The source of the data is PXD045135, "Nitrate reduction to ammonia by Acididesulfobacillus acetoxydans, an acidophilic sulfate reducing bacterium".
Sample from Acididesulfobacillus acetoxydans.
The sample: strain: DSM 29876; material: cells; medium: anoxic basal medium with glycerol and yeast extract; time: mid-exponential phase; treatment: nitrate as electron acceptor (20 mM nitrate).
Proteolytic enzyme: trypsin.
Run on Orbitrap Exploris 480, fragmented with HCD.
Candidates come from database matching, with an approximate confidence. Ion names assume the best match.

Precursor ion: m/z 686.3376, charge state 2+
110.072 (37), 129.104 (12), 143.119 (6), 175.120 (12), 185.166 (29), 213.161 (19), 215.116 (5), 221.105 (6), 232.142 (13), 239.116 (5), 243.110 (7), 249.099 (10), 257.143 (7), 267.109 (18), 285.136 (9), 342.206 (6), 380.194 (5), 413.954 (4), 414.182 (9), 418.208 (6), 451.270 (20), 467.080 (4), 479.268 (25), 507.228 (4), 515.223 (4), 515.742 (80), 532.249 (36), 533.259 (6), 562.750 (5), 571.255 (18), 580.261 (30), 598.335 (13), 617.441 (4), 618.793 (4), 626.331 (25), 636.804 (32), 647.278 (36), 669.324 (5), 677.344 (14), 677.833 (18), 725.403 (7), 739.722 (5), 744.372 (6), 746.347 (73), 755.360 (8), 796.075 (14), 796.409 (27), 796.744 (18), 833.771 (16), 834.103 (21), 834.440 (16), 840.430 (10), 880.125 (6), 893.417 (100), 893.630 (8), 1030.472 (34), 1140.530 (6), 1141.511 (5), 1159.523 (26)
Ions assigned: y1 +R at 175.120 | y2 +G at 232.142 | y4 +GE at 418.208 | y5 +N at 532.249 | y6 +D at 647.278 | y7 +V at 746.347 | y8 +F at 893.417 | y9 +H at 1030.472 | y9^2 at 515.742 | y10 +E at 1159.523 | y10^2 at 580.261 | y11^2 +L at 636.804 | b2 +VL at 213.161 | b3 +E at 342.206 | b4 +H at 479.268 | b5 +F at 626.331 | b6 +V at 725.403 | b7 +D at 840.430 | b10 +NGE at 1140.530 | y2-NH3 at 215.116 | y5-NH3 at 515.223 | y9-NH3^2 at 507.228 | y10-H2O at 1141.511 | y10-H2O^2 at 571.255 | a2 at 185.166 | a4 at 451.270 | a5 at 598.335 | precursor-NH3^2 at 677.833 | EH-CO internal at 239.116 | EH-H2O internal at 249.099 | HF-CO internal at 257.143 | EH internal at 267.109 | HF internal at 285.136 | LEH internal at 380.194 | EHF internal at 414.182 | immonium H at 110.072
First choice: VLEHFVDNGEGR
Match confidence: 99%
Alternatives: none close
Modified residues: none; Formula: C59H90N18O20; Calculated monoisotopic mass: 1370.6579 Da; Cleavages seen: 10 of 11; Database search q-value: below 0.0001; Protein match: Tfp pilus assembly protein, ATPase PilM (DEACI_1513, A0A8S0X5E6); Position in protein: 141-152; Species: Acididesulfobacillus acetoxydans; Order not shown by the fragments: G9-E10